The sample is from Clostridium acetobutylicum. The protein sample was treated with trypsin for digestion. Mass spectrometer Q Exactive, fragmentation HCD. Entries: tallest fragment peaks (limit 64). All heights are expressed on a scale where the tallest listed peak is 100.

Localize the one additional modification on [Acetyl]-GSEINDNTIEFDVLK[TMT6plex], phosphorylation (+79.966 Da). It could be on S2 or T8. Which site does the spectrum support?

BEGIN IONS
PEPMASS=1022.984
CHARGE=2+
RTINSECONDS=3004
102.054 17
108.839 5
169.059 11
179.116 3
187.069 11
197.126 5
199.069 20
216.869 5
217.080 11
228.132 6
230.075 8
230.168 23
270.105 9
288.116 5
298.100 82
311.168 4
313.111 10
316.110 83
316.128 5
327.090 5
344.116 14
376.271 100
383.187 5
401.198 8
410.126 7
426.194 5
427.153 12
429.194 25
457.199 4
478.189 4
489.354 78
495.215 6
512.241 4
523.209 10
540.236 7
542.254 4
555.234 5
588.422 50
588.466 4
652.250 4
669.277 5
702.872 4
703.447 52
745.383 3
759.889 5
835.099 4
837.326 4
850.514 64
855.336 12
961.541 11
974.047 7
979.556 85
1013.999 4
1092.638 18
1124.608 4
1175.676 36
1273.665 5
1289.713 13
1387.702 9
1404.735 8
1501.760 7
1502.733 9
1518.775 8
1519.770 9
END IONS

Evidence: b2 at 187.069, b3 at 316.110 and b4 at 429.194. Fits T8. Does not fit S2. It is on T8, making the peptide [Acetyl]-GSEINDNT[Phospho]IEFDVLK[TMT6plex].

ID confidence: 99%
Annotated peaks: 376.271 is y1; 489.354 is y2; 588.422 is y3; 703.447 is y4; 850.514 is y5; 979.556 is y6; 1092.638 is y7; 1387.702 is y9; 187.069 is b2; 316.110 is b3; 429.194 is b4; 961.541 is y6-H2O; 1175.676 is y8-H3PO4; 1289.713 is y9-H3PO4; 1404.735 is y10-H3PO4; 702.872 is y10-H3PO4++; 1518.775 is y11-H3PO4; 759.889 is y11-H3PO4++; 169.059 is b2-H2O; 298.100 is b3-H2O; 855.336 is b8-H3PO4; 288.116 is a3; 401.198 is a4; 199.069 is int(SE-H2O); 217.080 is int(SE); 228.132 is int(IN); 230.075 is int(ND); 344.116 is int(NDN); 457.199 is int(INDN); 102.054 is E immonium; 230.168 is tag ion; 1519.770 is y11-H3PO4 M+1